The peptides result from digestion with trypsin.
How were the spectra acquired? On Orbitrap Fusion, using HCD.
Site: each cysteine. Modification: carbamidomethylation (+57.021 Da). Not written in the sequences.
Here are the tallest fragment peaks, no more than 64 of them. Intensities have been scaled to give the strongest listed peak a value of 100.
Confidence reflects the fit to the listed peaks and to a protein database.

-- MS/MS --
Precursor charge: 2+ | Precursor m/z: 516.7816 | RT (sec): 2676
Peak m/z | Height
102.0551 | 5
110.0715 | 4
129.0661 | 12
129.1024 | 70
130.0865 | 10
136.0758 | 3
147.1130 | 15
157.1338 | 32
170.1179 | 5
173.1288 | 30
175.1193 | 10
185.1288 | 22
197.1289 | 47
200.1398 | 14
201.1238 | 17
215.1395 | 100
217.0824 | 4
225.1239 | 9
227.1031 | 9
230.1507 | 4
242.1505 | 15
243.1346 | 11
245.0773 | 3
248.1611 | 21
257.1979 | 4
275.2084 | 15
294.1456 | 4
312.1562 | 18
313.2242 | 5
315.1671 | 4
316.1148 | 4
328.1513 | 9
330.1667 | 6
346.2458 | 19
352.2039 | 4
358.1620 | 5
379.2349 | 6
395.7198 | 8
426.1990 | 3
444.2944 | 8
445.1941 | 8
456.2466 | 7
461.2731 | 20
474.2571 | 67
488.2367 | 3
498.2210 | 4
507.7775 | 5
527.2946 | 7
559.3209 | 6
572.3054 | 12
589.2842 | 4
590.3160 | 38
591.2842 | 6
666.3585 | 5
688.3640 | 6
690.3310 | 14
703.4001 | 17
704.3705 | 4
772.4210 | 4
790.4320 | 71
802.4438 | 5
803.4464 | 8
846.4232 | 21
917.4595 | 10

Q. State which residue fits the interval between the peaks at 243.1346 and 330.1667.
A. The residue matching the gap of 87.0321 is serine (S), residue mass 87.0320.

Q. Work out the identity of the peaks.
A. y1 +K 147.1130; y2 +K 275.2084; y3 +A 346.2458; y4 +D 461.2731; y5 +E 590.3160; y6 +L 703.4001; y6++ 352.2039; y7 +S 790.4320; y7++ 395.7198; b2 +EI 243.1346; b3 +S 330.1667; y1-H2O 129.1024; y1-NH3 130.0865; y2-H2O 257.1979; y5-H2O 572.3054; y7-H2O 772.4210; b2-H2O 225.1239; b3-H2O 312.1562; a1 102.0551; a2 215.1395; p-H2O++ 507.7775; int(IS-CO) 173.1288; int(AK) 200.1398; int(IS) 201.1238; int(ED-CO) 217.0824; int(ED) 245.0773; int(DAK) 315.1671; int(EDA) 316.1148; int(LED) 358.1620; int(SLED) 445.1941

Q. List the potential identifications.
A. EISLEDAKK (99%)

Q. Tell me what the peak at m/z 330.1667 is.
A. For m/z 330.1667, the assignment is b3: the first 3 residues (EIS), charge 1+.

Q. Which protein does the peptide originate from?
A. Transcription termination/antitermination protein NusA (nusA, D5RDJ3), residues 80 to 88.